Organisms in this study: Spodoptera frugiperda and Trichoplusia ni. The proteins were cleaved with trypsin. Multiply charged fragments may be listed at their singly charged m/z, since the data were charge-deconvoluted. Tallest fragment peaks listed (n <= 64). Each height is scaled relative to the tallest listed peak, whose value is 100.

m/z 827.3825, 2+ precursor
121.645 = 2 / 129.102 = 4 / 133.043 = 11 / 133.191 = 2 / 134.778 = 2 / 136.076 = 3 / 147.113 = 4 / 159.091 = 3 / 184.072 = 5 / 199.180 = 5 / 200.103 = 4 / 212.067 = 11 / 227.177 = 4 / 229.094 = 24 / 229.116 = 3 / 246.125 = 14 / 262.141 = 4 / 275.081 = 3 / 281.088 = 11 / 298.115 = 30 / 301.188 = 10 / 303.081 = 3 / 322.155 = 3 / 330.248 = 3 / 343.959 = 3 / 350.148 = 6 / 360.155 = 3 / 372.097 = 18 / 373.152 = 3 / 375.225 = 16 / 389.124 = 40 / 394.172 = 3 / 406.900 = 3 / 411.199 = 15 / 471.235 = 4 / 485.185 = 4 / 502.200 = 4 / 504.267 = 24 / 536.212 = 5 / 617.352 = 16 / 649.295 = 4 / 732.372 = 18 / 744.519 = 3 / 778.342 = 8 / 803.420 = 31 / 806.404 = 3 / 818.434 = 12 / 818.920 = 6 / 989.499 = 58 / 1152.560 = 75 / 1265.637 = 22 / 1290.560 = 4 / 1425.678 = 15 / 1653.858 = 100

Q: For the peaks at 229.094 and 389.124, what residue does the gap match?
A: A gap of 160.030 fits cysteine (C) with carbamidomethylation, residue mass 160.031.

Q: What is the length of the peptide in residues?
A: 13 residues.

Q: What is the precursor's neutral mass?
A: 1652.750 Da, i.e. (m/z − 1.00728) × 2.

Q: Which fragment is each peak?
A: 147.113 -> y(1); 262.141 -> y(2); 375.225 -> y(3); 504.267 -> y(4); 617.352 -> y(5); 732.372 -> y(6); 803.420 -> y(7); 989.499 -> y(8); 1152.560 -> y(9); 1265.637 -> y(10); 1425.678 -> y(11); 229.094 -> b(2); 389.124 -> b(3); 129.102 -> y(1)-H2O; 212.067 -> b(2)-NH3; 372.097 -> b(3)-NH3; 485.185 -> b(4)-NH3; 275.081 -> internal-NC[+57.0215]; 322.155 -> internal-YW-CO; 350.148 -> internal-YW; 373.152 -> internal-WAD; 536.212 -> internal-YWAD; 133.043 -> imm(C(cam)); 136.076 -> imm(Y); 159.091 -> imm(W)

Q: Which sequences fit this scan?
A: NNC[+57.0215]IYWADIELDK
Confidence: 99%
Lower-ranked matches: none

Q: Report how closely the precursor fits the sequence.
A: The m/z should be 827.3825 in theory, so the error is 0.0 ppm.

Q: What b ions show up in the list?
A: b2 and b3.